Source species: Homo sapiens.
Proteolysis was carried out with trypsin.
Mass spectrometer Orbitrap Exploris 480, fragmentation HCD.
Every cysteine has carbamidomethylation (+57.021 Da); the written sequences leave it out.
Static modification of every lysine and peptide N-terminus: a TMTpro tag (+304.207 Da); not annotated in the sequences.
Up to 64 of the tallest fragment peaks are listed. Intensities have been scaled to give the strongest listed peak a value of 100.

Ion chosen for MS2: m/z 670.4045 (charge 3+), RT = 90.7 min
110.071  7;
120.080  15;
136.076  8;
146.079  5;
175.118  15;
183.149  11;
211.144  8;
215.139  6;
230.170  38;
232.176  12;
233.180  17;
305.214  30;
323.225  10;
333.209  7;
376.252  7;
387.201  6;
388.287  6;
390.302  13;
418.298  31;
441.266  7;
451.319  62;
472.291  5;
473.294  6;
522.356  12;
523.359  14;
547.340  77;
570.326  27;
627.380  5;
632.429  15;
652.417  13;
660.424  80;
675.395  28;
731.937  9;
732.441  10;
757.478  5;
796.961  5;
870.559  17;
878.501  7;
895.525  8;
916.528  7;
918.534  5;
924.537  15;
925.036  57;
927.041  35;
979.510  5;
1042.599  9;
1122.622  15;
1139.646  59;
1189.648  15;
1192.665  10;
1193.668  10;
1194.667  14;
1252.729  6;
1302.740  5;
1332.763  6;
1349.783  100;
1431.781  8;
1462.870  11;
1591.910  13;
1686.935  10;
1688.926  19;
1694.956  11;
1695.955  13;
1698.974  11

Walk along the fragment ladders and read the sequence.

With a charge of 3+, the precursor at m/z 670.4045 amounts to 2008.192 Da as a neutral molecule.

y series (read from the C-terminus; start 19.018, water plus a proton):
y1 175.118: +156.100 = R
y? 895.525: +720.407 = a stretch that the mass alone does not identify
y? 1042.599: +147.074 = F
y? 1139.646: +97.047 = P
y? 1252.729: +113.083 = L/I
y? 1349.783: +97.054 = P
y? 1462.870: +113.087 = L/I
y? 1591.910: +129.040 = E
From the last y ion up to MH+: 417.29 = L/I with the terminal +304.21

The b ions, taken from the N-terminus, build up from a proton (1.007):
b1 418.298: +417.291 = L/I with the terminal +304.21
b2 547.340: +129.042 = E
b3 660.424: +113.084 = L/I
b4 757.478: +97.054 = P
b5 870.559: +113.081 = L/I

From these steps alone: LELPLPF<720.407>R. Mass does not tell L from I, so L stands for either.

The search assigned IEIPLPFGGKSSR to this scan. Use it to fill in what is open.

Gap 720.407 -> GGK(tmtpro)SS (720.409)
The whole peptide comes to 2008.197 Da, against 2008.192 measured.

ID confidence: 99%
Assignments: 120.080 = F immonium, 175.118 = y1, 183.149 = internal IP-CO, 211.144 = internal IP, 305.214 = tag ion, 390.302 = a1, 418.298 = b1, 547.340 = b2, 570.326 = y8(2+), 632.429 = a3, 660.424 = b3, 675.395 = y10(2+), 731.937 = y11(2+), 732.441 = y11(2+) isotope, 757.478 = b4, 870.559 = b5, 878.501 = y6-NH3, 895.525 = y6, 1042.599 = y7, 1122.622 = y8-NH3, 1139.646 = y8, 1252.729 = y9, 1332.763 = y10-NH3, 1349.783 = y10, 1462.870 = y11, 1591.910 = y12